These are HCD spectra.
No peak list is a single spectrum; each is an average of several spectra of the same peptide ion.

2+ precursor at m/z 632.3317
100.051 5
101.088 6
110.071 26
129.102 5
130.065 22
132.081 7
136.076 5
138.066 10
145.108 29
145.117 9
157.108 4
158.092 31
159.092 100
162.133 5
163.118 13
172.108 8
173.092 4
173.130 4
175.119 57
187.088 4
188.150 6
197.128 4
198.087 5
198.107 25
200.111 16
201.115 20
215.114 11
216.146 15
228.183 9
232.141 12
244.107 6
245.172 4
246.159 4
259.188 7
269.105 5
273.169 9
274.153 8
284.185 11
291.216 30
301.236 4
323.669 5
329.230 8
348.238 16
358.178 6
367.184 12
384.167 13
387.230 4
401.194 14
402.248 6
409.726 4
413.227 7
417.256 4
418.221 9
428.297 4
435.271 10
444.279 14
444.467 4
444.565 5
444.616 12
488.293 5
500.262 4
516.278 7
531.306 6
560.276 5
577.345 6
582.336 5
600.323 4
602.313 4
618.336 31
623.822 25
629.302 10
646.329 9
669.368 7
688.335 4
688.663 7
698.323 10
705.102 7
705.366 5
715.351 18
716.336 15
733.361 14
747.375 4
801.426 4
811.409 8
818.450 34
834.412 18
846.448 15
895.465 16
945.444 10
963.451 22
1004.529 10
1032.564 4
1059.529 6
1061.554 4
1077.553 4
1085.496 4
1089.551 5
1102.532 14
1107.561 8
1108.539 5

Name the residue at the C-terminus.
Arginine (R)

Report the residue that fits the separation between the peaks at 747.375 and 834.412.
Observed 87.037, residue mass 87.032, matched to serine (S).

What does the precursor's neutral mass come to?
In daltons, 1262.649, from (m/z − 1.00728) × 2.

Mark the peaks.
tag ion at 145.108; y1-H2O at 157.108; y1-NH3 at 158.092; immonium W at 159.092; y1 at 175.119; y2-NH3 at 215.114; y2 at 232.141; internal WG at 244.107; b4(2+) at 323.669; b5-H2O(2+) at 358.178; b5(2+) at 367.184; y3-NH3 at 401.194; b2-NH3 at 413.227; y3 at 418.221; b3-NH3 at 500.262; y4 at 531.306; y5-H2O at 600.323; y5 at 618.336; p-NH3(2+) at 623.822; b4-NH3 at 629.302; b4 at 646.329; a5 at 705.366; b5-H2O at 715.351; b5-NH3 at 716.336; b5 at 733.361; y6 at 747.375; a6 at 818.450; y7 at 834.412; b6 at 846.448; y8-H2O at 945.444; y8 at 963.451; a8 at 1061.554; b8 at 1089.551

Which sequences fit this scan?
[iTRAQ4plex]-RESESLWGR (prob. 99%)

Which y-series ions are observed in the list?
y1, y2, y3, y4, y5, y6, y7 and y8.

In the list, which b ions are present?
b4, b5, b6 and b8.

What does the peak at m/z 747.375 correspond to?
Peak m/z 747.375 -> y6: the last 6 residues (ESLWGR), charge 1+.

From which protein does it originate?
Photosystem II protein D1 (psbA, P83755), residues 8 to 16.